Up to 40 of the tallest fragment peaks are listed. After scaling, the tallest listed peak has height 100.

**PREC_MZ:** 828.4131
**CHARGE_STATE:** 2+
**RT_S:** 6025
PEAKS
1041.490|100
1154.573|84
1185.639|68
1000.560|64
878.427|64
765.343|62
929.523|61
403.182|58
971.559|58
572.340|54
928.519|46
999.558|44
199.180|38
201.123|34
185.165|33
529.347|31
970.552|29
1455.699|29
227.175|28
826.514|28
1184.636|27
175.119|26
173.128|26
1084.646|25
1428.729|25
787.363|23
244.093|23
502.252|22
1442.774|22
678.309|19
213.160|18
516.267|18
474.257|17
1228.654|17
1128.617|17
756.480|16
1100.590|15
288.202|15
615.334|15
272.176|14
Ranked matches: {"VTSDVLYLSAMEEAK": 0.99}
Modified residues: none; Formula: C72H118N16O26S; Calculated mass: 1654.8124 Da; Error: -0.4 ppm; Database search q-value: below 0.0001; Observed mass: 1654.812 Da
What each peak is:
678.309 y6
765.343 y7
878.427 y8
1041.490 y9
1154.573 y10
1455.699 y13
201.123 b2
403.182 b4
502.252 b5
615.334 b6
173.128 a2
474.257 a5

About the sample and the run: enzyme=trypsin. Note that the data were acquired on Orbitrap Exploris 480 with HCD fragmentation.